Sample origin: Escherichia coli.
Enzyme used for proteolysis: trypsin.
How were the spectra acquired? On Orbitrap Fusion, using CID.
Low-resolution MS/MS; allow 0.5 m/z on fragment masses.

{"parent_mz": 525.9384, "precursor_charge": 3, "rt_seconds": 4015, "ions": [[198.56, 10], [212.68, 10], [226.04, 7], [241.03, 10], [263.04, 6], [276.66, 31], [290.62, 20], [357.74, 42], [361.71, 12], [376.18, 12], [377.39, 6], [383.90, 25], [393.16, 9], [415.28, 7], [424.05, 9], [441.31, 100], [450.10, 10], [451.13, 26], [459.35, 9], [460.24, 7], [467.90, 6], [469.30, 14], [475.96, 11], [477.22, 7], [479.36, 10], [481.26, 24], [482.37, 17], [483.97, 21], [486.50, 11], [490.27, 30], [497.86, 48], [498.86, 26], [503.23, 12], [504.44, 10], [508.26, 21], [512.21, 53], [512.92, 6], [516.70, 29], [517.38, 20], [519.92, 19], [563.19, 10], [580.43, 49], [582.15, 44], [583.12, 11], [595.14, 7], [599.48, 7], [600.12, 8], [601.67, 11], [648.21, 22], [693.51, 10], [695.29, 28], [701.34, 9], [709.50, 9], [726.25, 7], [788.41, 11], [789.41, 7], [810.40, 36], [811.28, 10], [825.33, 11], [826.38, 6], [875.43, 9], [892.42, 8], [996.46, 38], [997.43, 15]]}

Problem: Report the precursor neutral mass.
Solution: 1574.793 Da, i.e. (m/z − 1.00728) × 3.

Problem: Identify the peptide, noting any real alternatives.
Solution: (+229.16)-GHGVWDLMFER, 99%

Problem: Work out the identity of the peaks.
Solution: 441.31 (b(6)++); 580.43 (b(4)); 497.86 (b(7)++); 582.15 (y(4)); 996.46 (y(7)); 810.40 (y(6)); 695.29 (y(5)); 451.13 (y(3)); 383.90 (b(5)++); 481.26 (b(3)); 290.62 (b(4)++); 997.43 (y(7) M+1); 583.12 (y(4) M+1); 563.19 (b(8)++); 212.68 (b(2)++); 811.28 (y(6) M+1); 241.03 (b(3)++); 424.05 (b(2)); 701.34 (b(10)++); 226.04 (y(3)++)

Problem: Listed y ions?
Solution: y3, y4, y5, y6 and y7.

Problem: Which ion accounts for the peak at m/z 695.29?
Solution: m/z 695.29 is due to y(5), that is, the last 5 residues (LMFER), charge 1+.

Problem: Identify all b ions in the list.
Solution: b2, b3, b4, b5, b6, b7, b8 and b10.

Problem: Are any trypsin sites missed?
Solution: There are none.